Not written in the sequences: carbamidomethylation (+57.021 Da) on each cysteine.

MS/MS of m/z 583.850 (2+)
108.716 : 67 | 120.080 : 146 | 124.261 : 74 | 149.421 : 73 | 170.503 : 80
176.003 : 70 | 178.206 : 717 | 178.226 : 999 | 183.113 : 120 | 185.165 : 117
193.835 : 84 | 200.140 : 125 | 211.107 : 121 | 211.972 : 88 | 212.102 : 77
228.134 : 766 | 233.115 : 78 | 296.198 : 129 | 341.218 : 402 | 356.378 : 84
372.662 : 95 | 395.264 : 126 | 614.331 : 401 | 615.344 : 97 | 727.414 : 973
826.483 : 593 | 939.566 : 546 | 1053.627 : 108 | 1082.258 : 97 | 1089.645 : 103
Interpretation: LNLVIYYLR
Probability: 0.99
Chemical formula: C57H91N13O13 | Monoisotopic mass: 1165.6859 Da | Explained intensity: 52% | Bonds covered: 4 of 8 | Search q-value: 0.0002 | Protein: Intraflagellar transport protein 56 (IFT56, A0AVF1) | Position in protein: 289-297 | Precursor neutral mass: 1165.685 Da | Stretches of unproven order: L1-N2, Y6-R9
Assigned peaks:
614.331,y4
727.414,y5
826.483,y6
939.566,y7
228.134,b2
341.218,b3
211.107,b2-NH3
200.140,a2

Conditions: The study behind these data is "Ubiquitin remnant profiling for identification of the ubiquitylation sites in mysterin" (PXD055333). This sample is of Homo sapiens origin. Sample details: strain: HEK293T; material: cells; extract: K-ε-GG ubiquitin remnant peptide enrichment. The protease here was trypsin. MS instrument: Orbitrap Fusion Lumos | fragmentation: HCD.